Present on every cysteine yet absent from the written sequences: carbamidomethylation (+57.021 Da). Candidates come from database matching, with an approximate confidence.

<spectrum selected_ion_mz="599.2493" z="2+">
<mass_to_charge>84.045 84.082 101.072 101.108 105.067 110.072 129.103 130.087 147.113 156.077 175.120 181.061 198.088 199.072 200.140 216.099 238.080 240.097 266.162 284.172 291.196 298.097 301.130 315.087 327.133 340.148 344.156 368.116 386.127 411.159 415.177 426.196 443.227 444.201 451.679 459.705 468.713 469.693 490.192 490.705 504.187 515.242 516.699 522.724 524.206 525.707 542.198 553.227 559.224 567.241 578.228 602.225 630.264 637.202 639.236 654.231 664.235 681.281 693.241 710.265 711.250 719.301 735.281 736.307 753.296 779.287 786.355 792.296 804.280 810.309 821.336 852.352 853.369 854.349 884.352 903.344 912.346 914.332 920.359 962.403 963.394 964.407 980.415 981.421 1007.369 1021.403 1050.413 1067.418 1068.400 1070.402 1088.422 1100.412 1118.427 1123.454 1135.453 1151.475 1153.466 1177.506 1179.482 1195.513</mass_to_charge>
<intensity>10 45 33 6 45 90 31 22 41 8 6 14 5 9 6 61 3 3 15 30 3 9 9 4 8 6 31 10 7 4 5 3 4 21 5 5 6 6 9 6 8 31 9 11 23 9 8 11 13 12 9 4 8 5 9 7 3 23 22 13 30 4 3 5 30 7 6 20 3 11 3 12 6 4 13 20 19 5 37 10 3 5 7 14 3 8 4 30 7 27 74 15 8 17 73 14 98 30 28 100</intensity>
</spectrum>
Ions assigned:
  147.113 y(1) +K
  284.172 y(2) +H
  444.201 y(3) +C
  515.242 y(4) +A
  654.231 y(5) +D(al)
  854.349 y(7) +VT
  216.099 b(2) +SQ
  344.156 b(3) +Q
  443.227 b(4) +V
  914.332 b(8)
  129.103 y(1)-H2O
  130.087 y(1)-NH3
  266.162 y(2)-H2O
  637.202 y(5)-NH3
  964.407 y(8)-H2O
  198.088 b(2)-H2O
  199.072 b(2)-NH3
  327.133 b(3)-NH3
  426.196 b(4)-NH3
  84.045 immonium Q-NH3
  84.082 immonium K-NH3
  101.072 immonium Q
  101.108 immonium K
  110.072 immonium H
Interpretation: SQQVTDACHK, carrying an aluminium ion in place of three protons (+23.958 Da) at an undetermined site [fairly confident]
Measured neutral mass: 1196.484 Da

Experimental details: This sample is of Enterobacter cloacae origin. Conditions of this sample: strain: ATCC 23355; material: cell lysate; extract: streptavidin enrichment of click-labelled proteins. Cleaved with trypsin. Run on Q Exactive Plus. Fragment m/z values are singly charged equivalents where a charge could be assigned, and as recorded otherwise.